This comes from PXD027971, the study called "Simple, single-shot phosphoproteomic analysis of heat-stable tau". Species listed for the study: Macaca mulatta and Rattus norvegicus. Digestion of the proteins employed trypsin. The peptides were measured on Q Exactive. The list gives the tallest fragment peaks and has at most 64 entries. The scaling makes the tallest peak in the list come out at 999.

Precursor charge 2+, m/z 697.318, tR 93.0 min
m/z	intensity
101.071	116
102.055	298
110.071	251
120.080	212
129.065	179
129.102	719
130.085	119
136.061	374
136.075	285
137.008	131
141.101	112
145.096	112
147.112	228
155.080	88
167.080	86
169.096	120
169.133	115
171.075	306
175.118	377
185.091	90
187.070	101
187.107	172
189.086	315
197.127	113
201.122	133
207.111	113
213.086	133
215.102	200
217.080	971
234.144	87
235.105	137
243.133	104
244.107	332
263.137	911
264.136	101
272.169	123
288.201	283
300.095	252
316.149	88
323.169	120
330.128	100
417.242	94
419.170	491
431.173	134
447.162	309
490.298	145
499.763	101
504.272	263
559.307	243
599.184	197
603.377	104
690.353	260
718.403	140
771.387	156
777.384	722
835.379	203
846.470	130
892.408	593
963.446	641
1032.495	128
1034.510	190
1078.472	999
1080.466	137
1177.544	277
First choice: TDVDADSWSEIR
Estimated confidence: very high, 99%
Also possible: none close
Elemental formula: C58H88N16O24 | Bonds covered: 10 of 11 | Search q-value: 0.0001
Explained peaks: 102.055: E immonium; 175.118: y1+; 189.086: a2+; 217.080: b2+; 288.201: y2+; 316.149: b3+; 330.128: internal-DVD; 417.242: y3+; 431.173: b4+; 504.272: y4+; 690.353: y5+; 777.384: y6+; 892.408: y7+; 963.446: y8+; 1078.472: y9+; 1177.544: y10+